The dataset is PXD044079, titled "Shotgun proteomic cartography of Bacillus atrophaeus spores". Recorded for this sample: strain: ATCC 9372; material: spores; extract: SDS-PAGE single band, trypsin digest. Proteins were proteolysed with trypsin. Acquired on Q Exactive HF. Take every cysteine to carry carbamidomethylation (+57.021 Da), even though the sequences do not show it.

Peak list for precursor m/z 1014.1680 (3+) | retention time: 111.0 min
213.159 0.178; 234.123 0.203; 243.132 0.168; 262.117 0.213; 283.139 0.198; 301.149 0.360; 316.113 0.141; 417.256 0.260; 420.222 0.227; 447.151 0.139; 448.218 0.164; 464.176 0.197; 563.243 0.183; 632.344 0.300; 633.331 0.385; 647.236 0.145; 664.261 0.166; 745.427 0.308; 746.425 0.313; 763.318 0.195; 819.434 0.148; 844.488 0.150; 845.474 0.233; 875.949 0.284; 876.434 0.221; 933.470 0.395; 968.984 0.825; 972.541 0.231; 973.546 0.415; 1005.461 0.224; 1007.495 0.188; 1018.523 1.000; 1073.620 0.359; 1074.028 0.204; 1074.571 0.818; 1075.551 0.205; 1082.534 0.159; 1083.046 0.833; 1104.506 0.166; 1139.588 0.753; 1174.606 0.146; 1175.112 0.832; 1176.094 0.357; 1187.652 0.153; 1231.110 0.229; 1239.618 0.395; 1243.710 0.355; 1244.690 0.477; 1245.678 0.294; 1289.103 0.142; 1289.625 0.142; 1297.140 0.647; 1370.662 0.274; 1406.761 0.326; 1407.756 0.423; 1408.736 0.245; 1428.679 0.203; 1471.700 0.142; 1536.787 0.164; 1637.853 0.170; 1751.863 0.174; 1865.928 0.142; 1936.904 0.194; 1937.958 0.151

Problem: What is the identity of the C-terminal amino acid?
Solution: Lysine (K)

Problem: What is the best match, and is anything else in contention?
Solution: VSNFDEALEVANNTEYGLTGAVITN(+0.98)NRK (highly likely)

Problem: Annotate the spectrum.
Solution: internal-VI = 213.159, internal-NF-CO = 234.123, internal-LE = 243.132, internal-NF = 262.117, b3-H2O = 283.139, b3 = 301.149, internal-DEA = 316.113, y3 = 417.256, a4 = 420.222, b4 = 448.218, internal-SNFD = 464.176, b5 = 563.243, y5 = 633.331, y6 = 746.425, b7 = 763.318, y15²⁺ = 819.434, y7 = 845.474, y16²⁺ = 876.434, y17²⁺ = 933.470, y18²⁺ = 968.984, y9 = 973.546, b9 = 1005.461, y19²⁺ = 1018.523, y20-H2O²⁺ = 1074.028, y10 = 1074.571, y20²⁺ = 1083.046, b10 = 1104.506, y21²⁺ = 1139.588, y22²⁺ = 1175.112, y11 = 1187.652, y23-NH3²⁺ = 1231.110, y23²⁺ = 1239.618, y12 = 1244.690, b12 = 1289.625, y24²⁺ = 1297.140, y25²⁺ = 1370.662, y13 = 1407.756, y14 = 1536.787, y15 = 1637.853, y16 = 1751.863, y17 = 1865.928